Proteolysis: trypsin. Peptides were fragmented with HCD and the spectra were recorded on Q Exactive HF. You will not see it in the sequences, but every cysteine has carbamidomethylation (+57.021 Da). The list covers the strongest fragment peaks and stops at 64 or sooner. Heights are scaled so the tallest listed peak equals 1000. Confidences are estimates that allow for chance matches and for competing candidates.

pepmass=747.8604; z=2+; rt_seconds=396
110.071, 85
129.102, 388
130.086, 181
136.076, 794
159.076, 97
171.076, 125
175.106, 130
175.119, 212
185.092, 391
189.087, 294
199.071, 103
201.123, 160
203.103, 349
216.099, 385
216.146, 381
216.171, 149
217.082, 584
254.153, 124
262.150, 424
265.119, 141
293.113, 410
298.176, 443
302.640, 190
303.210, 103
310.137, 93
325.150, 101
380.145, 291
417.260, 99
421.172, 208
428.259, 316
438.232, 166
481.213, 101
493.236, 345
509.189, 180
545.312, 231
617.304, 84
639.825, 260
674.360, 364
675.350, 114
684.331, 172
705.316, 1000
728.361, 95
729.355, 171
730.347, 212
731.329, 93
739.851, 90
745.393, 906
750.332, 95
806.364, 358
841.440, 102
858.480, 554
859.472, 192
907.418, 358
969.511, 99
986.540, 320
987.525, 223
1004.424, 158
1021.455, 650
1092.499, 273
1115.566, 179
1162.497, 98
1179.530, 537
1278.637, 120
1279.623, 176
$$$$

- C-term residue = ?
  That is arginine (R).

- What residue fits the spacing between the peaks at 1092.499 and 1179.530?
  Gap 87.031: serine (S), residue mass 87.032.

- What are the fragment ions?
  175.119 = y1, 262.150 = y2, 493.236 = y5, 705.316 = y7, 806.364 = y8, 907.418 = y9, 1021.455 = y10, 1092.499 = y11, 1179.530 = y12, 203.103 = b2, 1004.424 = y10-17, 1162.497 = y12-17, 185.092 = b2-18, 298.176 = b3-18, 175.106 = a2

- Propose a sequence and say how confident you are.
  TTLSANTTPDSSGSR
Estimated confidence: secure

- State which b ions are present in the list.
  b2.

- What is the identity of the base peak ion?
  You are looking at y7 at m/z 705.316, which corresponds to the last 7 residues (PDSSGSR), charge 1+.

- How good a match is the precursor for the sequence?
  m/z (calc) = 747.8552; error = +7.0 ppm.

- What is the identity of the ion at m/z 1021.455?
  The ion y10 accounts for m/z 1021.455: the last 10 residues (NTTPDSSGSR), charge 1+.